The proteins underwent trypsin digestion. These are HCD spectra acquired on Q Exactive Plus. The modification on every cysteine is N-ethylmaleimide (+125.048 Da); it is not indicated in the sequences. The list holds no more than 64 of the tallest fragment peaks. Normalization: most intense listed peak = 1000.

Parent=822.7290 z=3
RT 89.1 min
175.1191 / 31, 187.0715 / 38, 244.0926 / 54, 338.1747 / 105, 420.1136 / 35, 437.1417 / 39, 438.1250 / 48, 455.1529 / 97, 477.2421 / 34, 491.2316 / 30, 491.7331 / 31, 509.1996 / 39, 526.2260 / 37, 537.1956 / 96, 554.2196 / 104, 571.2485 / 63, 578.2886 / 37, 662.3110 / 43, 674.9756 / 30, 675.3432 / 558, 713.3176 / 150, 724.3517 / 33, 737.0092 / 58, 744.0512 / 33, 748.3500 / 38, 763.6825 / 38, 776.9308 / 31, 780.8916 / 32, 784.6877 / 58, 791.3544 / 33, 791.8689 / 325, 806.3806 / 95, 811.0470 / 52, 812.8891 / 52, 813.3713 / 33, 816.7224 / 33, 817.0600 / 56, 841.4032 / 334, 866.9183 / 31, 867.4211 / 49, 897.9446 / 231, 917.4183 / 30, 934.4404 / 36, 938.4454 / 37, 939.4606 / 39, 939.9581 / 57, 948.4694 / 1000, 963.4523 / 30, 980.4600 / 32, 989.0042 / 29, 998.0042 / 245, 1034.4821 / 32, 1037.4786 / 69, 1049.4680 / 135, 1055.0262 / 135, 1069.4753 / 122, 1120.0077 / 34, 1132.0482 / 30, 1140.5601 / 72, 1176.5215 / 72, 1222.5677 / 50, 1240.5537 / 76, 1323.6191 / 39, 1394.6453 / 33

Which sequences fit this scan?
GEGNNVTLVSTATSTASNNERESK, 99%

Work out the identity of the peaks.
- b(2), 187.0715
- b(3), 244.0926
- b(5)-17, 455.1529
- b(6)-17, 554.2196
- b(6), 571.2485
- y(12)^2+, 662.3110
- y(14)^2+, 748.3500
- y(15)^2+, 791.8689
- precursor-18^3+, 816.7224
- precursor-17^3+, 817.0600
- y(16)^2+, 841.4032
- b(9)-17, 867.4211
- y(17)^2+, 897.9446
- y(18)-18^2+, 939.4606
- y(18)-17^2+, 939.9581
- y(18)^2+, 948.4694
- y(8), 963.4523
- y(19)-18^2+, 989.0042
- y(19)^2+, 998.0042
- y(9), 1034.4821
- y(20)^2+, 1055.0262
- y(22)-17^2+, 1132.0482
- y(22)^2+, 1140.5601
- y(11), 1222.5677
- y(12), 1323.6191
- y(13), 1394.6453

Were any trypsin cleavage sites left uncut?
1 altogether: after R21.

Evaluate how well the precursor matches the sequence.
That is an error of +0.9 ppm, since the calculated m/z is 822.7283.